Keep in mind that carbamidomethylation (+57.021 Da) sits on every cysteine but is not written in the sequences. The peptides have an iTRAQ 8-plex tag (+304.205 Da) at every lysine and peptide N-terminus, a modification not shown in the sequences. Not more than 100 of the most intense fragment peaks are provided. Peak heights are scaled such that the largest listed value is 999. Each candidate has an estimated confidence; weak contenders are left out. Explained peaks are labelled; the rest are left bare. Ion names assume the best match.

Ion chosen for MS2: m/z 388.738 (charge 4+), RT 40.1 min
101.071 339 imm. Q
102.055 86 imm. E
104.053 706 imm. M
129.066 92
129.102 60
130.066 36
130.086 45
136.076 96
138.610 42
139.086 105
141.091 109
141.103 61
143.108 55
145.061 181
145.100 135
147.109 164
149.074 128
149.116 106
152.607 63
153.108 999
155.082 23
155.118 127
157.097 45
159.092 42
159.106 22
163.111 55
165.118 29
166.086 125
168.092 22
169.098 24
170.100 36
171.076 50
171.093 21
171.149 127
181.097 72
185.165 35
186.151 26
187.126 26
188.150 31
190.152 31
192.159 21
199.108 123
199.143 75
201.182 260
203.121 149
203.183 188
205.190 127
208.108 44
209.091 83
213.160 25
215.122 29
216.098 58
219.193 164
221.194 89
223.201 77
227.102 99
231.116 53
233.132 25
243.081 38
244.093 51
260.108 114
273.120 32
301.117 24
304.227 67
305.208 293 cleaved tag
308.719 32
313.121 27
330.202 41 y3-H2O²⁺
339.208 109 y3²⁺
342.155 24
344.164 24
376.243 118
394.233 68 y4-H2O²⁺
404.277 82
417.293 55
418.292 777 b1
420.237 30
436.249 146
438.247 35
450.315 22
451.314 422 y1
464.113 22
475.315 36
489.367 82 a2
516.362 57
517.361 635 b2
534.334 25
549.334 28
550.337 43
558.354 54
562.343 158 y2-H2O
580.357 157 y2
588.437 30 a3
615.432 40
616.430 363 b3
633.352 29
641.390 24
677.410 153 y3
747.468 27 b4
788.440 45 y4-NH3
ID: LVVMQPEK (prob. 99%)
Modified residues: only the fixed ones; Formula: C56[13C]14H122N16[15N]2O18S; Calculated mass: 1550.9316 Da; Bonds covered: 7 of 7; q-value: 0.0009

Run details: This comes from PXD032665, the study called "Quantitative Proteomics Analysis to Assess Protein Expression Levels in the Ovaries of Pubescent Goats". Sample organism: Capra hircus. Experimental condition: strain: Anhui white goat; material: ovary; itraq mix: prepubertal and pubertal ovaries. Digestion was done with trypsin. For these measurements the instrument was Q Exactive HF.